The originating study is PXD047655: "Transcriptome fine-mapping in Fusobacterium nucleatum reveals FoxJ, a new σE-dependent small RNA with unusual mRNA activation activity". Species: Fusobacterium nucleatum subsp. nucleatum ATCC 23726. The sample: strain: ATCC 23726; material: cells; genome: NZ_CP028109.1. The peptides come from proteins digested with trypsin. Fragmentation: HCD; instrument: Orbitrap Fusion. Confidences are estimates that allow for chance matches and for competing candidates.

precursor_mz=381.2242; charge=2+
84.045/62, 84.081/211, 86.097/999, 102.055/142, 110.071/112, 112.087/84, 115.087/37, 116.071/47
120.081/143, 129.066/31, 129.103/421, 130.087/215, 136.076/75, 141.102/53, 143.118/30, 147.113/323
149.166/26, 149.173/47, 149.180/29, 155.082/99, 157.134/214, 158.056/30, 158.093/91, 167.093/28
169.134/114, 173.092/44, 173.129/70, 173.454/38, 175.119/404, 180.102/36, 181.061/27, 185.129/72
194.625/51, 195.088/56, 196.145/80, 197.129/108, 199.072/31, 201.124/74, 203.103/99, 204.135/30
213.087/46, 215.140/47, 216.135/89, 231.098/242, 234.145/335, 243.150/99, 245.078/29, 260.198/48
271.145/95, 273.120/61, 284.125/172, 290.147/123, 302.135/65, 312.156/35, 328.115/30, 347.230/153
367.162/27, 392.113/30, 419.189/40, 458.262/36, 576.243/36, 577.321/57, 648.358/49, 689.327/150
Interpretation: LATELSK
ID confidence: 0.85
Close rivals: LAETISK [0.10]
The evidence is split between these peptides.
Chemical formula: C33H60N8O12; Monoisotopic mass: 760.4331 Da; Precursor error: +1.0 ppm; Bonds covered: 5 of 6; Taxon: Fusobacterium nucleatum; Precursor neutral mass: 760.434 Da; Order taken from the database: T3-E4
Annotated peaks, taking the likeliest candidate: 84.05 Imm-E-H2O, 84.08 Imm-K-NH3, 86.10 Imm-L/I, 102.06 Imm-E, 129.10 y1-H2O, 130.09 y1-NH3, 147.11 y1, 157.13 a2, 185.13 b2, 216.14 y2-H2O, 234.15 y2, 284.13 internal-ATE-H2O, 302.14 internal-ATE, 347.23 y3, 458.26 y4-H2O, 577.32 y5, 648.36 y6